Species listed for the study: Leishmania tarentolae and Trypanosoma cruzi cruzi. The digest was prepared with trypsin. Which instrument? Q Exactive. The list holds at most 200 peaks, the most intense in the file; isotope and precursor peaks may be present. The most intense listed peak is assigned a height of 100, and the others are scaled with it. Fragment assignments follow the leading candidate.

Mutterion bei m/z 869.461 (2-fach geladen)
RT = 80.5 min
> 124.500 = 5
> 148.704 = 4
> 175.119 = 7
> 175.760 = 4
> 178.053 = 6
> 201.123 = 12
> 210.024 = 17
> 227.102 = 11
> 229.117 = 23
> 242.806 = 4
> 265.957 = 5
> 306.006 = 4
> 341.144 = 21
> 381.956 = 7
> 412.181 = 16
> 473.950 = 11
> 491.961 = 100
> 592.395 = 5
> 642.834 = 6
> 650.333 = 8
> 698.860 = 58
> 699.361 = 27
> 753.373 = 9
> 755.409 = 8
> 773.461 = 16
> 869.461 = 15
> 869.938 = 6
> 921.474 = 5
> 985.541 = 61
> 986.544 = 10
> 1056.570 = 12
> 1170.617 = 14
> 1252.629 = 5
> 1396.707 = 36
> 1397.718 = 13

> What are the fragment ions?
* 175.119 = y_1
* 201.123 = a_2
* 227.102 = internal-PE
* 229.117 = b_2
* 341.144 = internal-PEN
* 412.181 = internal-PENA
* 650.333 = y_12²⁺
* 698.860 = y_13²⁺
* 699.361 = y_13²⁺ 13C
* 753.373 = b_7
* 755.409 = y_14²⁺
* 773.461 = y_7
* 869.461 = precursor²⁺
* 985.541 = y_9
* 986.544 = y_9 13C
* 1056.570 = y_10
* 1170.617 = y_11
* 1396.707 = y_13
* 1397.718 = y_13 13C

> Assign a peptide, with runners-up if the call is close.
DLLPENAPDAATQKVR [99%]